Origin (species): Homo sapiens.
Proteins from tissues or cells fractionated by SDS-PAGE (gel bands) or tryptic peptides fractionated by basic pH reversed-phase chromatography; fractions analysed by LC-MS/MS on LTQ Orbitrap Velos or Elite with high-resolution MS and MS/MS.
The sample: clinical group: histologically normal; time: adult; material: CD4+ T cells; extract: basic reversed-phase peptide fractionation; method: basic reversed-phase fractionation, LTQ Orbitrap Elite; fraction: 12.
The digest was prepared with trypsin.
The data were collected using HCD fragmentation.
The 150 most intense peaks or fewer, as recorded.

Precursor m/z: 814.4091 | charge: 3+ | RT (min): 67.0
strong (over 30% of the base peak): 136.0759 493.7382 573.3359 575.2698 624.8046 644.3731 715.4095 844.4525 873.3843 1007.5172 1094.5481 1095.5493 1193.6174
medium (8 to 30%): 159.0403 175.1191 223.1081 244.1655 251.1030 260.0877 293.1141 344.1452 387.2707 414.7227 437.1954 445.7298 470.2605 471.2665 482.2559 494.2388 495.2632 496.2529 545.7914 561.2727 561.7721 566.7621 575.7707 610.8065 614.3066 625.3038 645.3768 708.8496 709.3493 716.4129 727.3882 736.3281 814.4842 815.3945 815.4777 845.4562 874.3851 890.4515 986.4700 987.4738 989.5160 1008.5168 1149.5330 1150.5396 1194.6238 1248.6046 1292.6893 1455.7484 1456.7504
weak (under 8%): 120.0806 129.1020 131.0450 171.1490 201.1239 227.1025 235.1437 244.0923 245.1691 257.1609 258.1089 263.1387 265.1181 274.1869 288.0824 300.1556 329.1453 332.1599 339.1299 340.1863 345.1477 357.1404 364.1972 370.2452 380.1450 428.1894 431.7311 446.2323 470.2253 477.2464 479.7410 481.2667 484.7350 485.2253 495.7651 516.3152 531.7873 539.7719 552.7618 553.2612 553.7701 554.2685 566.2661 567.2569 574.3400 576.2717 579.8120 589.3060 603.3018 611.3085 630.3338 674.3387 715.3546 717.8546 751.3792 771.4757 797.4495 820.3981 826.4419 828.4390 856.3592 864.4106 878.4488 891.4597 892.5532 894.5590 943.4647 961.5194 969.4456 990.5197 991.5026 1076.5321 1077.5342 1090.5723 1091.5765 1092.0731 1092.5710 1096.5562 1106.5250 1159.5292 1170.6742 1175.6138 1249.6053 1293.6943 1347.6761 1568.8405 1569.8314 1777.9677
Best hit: [Carbamyl]-DTPLEHHLYVVSYEAAGEIVR
Probability: 0.99
Chemical formula: C109H165N29O35 | Calculated monoisotopic mass: 2440.2023 Da | Precursor error: +1.3 ppm | Share of listed intensity explained: 69% | Cleavages seen: 19 of 20 | Protein's organism: Homo sapiens | Observed mass: 2440.205 Da
Peak labels: 1094.5481 is y10, 715.4095 is y7, 844.4525 is y8, 575.2698 is b9^2, 1007.5172 is y9, 644.3731 is y6, 1095.5493 is y10 iso1, 573.3359 is y5, 136.0759 is immonium Y, 493.7382 is b8^2, 873.3843 is b7, 1193.6174 is y11, 624.8046 is b10^2, 845.4562 is y8 iso1, 716.4129 is y7 iso1, 708.8496 is b12-H2O^2, 575.7707 is b9^2 iso1, 1008.5168 is y9 iso1, 223.1081 is internal-SY-CO, 175.1191 is y1, 986.4700 is b8, 1194.6238 is y11 iso1, 625.3038 is b10^2 iso1, 437.1954 is b7^2, 1292.6893 is y12, 1149.5330 is b9, 645.3768 is y6 iso1, 1455.7484 is y13, 709.3493 is b12-H2O^2 iso1, 1248.6046 is b10, 387.2707 is y3, 251.1030 is internal-SY, 614.3066 is internal-PLEHH, 494.2388 is b8^2 iso1, 1456.7504 is y13 iso1, 293.1141 is internal-YE, 727.3882 is internal-PLEHHL, 874.3851 is b7 iso1, 159.0403 is b1, 736.3281 is b6, 260.0877 is b2, 987.4738 is b8 iso1, 1150.5396 is b9 iso1, 357.1404 is b3, 1096.5562 is y10 iso2, 574.3400 is y5 iso1, 340.1863 is internal-PLE, 380.1450 is internal-SYE, 428.1894 is b7-H2O^2, 339.1299 is b3-H2O, 576.2717 is b9^2 iso2, 263.1387 is internal-YV, 826.4419 is y8-H2O, 257.1609 is y2-NH3, 1077.5342 is y10-H2O iso1, 1569.8314 is y14 iso1, 235.1437 is internal-YV-CO, 1249.6053 is b10 iso1, 1293.6943 is y12 iso1, 265.1181 is internal-YE-CO, 717.8546 is b12^2, 274.1869 is y2, 258.1089 is internal-AGE, 1568.8405 is y14, 566.2661 is b9-H2O^2, 329.1453 is a3, 1347.6761 is b11, 477.2464 is internal-PLEH, 131.0450 is a1, 300.1556 is internal-GEI, 1076.5321 is y10-H2O, 484.7350 is b8-H2O^2, 1175.6138 is y11-H2O, 674.3387 is b11^2, 370.2452 is y3-NH3, 470.2253 is b4, 516.3152 is y4